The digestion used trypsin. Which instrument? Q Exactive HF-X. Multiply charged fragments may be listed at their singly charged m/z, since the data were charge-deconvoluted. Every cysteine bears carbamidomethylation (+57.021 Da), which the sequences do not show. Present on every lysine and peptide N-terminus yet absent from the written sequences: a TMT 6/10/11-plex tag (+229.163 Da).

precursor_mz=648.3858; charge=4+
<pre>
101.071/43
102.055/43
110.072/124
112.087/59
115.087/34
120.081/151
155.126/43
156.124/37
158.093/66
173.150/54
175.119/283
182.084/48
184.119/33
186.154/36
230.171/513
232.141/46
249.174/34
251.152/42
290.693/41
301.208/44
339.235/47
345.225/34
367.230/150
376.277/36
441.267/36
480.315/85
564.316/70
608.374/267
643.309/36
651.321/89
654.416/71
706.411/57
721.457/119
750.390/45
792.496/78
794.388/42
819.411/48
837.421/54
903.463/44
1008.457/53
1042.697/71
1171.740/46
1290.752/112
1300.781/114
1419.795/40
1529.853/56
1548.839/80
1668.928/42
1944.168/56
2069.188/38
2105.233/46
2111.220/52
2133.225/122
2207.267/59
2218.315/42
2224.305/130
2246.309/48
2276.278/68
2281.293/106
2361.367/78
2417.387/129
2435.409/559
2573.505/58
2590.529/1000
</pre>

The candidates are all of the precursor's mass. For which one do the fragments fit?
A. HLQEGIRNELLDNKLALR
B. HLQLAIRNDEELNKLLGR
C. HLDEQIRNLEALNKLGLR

B. Totals of matched b and y ions: 9 for A, 20 for B and 11 for C.

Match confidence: secure, 99%
Ion assignments: 175.119 y1, 232.141 y2, 345.225 y3, 1042.697 y7, 1171.740 y8, 1300.781 y9, 1529.853 y11, 2111.220 y16, 2224.305 y17, 367.230 b1, 184.119 b1++, 480.315 b2, 608.374 b3, 721.457 b4, 792.496 b5, 1290.752 b9, 1419.795 b10, 1548.839 b11, 2133.225 b14, 2246.309 b15, 158.093 y1-NH3, 1668.928 y12-NH3, 2207.267 y17-NH3, 339.235 a1, 2105.233 a14, 2218.315 a15, 2590.529 prec, 101.071 imm. Q, 102.055 imm. E, 110.072 imm. H, 112.087 imm. R-NH3, 230.171 whole tag